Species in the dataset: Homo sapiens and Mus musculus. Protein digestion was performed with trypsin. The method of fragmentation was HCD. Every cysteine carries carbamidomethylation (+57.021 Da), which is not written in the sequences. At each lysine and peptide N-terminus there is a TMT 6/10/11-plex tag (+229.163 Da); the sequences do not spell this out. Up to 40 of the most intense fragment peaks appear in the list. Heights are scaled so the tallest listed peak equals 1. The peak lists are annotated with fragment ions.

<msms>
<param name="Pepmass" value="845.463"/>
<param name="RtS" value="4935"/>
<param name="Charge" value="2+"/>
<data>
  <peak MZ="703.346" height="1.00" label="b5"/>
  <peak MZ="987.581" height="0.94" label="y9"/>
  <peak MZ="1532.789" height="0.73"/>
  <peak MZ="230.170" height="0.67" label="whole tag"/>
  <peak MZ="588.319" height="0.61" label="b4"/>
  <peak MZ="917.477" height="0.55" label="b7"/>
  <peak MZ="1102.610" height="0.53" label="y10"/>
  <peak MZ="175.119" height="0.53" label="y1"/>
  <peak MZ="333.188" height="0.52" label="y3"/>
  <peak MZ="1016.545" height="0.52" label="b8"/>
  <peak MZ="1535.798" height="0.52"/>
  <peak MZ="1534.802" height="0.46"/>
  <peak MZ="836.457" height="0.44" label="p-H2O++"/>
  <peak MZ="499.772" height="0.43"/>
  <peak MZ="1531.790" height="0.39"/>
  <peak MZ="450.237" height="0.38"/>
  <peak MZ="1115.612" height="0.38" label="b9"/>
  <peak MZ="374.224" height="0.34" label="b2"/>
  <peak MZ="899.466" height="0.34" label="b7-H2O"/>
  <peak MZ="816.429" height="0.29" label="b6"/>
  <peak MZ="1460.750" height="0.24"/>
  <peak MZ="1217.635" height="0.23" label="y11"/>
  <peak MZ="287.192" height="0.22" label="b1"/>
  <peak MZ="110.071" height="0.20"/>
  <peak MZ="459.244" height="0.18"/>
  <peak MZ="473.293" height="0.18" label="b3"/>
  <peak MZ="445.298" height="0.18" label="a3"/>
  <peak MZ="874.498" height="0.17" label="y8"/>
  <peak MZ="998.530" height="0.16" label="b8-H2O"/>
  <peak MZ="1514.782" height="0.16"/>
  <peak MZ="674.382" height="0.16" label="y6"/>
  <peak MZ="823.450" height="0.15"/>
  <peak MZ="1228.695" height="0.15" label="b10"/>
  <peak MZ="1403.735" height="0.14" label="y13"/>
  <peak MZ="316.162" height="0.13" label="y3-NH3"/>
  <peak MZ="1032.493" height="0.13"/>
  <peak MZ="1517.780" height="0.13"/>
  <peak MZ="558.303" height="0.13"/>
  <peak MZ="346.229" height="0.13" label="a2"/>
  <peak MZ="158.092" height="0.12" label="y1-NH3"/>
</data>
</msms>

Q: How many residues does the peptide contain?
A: The peptide has 14 residues.

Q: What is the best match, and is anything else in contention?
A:
#1 GSVDDLTVVLESAR, probability 99%

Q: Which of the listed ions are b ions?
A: b1, b2, b3, b4, b5, b6, b7, b8, b9 and b10.